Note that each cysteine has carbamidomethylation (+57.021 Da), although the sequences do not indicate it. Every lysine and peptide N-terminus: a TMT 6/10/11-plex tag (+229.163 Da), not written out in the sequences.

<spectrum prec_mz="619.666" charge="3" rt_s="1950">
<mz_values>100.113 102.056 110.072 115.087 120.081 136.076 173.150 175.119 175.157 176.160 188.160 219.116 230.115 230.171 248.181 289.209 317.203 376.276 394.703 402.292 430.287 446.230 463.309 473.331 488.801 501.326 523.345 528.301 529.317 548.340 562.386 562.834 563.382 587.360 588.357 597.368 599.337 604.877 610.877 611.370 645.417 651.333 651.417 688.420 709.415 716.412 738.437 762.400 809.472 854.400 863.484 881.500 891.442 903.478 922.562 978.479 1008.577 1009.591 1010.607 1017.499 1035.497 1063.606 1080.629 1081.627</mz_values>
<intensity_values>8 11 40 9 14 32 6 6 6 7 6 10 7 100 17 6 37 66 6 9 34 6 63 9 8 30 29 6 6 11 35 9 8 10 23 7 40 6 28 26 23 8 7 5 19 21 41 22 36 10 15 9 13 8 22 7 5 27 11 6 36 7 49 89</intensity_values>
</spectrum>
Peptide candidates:
#1 SGPGAYESGIM[+15.9949]VSK (prob. 99%)
Mods: oxidation on M11; Molecular formula: C75[13C]8H135N17[15N]2O26S; Intensity explained: 37%; Bond coverage: 10 of 13; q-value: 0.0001; Observed mass: 1855.976 Da
What each peak is: 376.276 y_1; 463.309 y_2; 709.415 y_4; 317.203 b_1; 528.301 b_4; 599.337 b_5; 762.400 b_6; 891.442 b_7; 978.479 b_8; 1035.497 b_9; 645.417 y_4-CH4SO; 289.209 a_1; 102.056 imm E; 136.076 imm Y; 230.171 intact tag
Looks chimeric with: SLASQFK [z=2] - 430.287 b_2; 501.326 b_3; 523.345 y_2; 588.357 b_4; 716.412 b_5; 738.437 y_4; 809.472 y_5; 863.484 b_6; 922.562 y_6

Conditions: The sample was taken from Rattus norvegicus. Conditions of this sample: material: adenohypophysis; multiplexed conditions: negative control and GnRH (gonadorelin) treated. Enzyme used for proteolysis: trypsin. Mass spectrometer: Q Exactive HF. Fragmentation method: HCD.